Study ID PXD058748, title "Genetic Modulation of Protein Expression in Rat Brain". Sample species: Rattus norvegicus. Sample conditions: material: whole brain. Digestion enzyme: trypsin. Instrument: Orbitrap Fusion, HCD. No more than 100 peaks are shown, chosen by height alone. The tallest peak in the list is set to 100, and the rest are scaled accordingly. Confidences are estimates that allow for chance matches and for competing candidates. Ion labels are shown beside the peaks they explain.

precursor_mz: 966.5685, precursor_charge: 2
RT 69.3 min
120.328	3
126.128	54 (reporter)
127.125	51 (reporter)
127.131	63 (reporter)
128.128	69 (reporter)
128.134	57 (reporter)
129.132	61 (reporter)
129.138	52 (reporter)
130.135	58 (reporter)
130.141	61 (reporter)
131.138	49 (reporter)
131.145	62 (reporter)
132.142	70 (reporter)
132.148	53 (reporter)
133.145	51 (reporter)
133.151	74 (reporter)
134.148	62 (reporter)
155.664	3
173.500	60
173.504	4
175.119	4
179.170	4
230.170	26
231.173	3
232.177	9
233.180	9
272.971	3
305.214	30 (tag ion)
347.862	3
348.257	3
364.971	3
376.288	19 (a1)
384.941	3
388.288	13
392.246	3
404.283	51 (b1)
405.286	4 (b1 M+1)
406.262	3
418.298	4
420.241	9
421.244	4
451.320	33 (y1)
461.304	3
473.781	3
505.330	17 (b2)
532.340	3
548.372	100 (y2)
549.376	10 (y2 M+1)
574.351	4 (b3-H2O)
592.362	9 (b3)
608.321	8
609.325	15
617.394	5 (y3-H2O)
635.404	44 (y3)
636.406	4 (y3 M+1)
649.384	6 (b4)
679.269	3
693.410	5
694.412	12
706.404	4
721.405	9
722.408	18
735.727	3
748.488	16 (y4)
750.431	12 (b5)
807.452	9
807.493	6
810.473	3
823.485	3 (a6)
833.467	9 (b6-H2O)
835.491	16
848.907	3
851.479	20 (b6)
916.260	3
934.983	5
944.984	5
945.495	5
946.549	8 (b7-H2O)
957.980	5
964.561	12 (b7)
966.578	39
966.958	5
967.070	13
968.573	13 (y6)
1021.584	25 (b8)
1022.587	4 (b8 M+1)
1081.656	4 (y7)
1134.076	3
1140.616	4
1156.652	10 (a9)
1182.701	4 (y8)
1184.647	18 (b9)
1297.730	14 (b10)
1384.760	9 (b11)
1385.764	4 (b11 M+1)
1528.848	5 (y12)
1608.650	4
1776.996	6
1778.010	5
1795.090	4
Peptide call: (tmtpro)-VTSGTTLGYLSPK(tmtpro)
Confidence: confident
Modifications: a TMTpro tag on the N-terminus and a TMTpro tag on K13
Molecular formula: C75[13C]14H148N16[15N]4O26
Precursor error: -0.0 ppm
Share of listed intensity explained: 78%
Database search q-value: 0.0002
Stretches of unproven order: none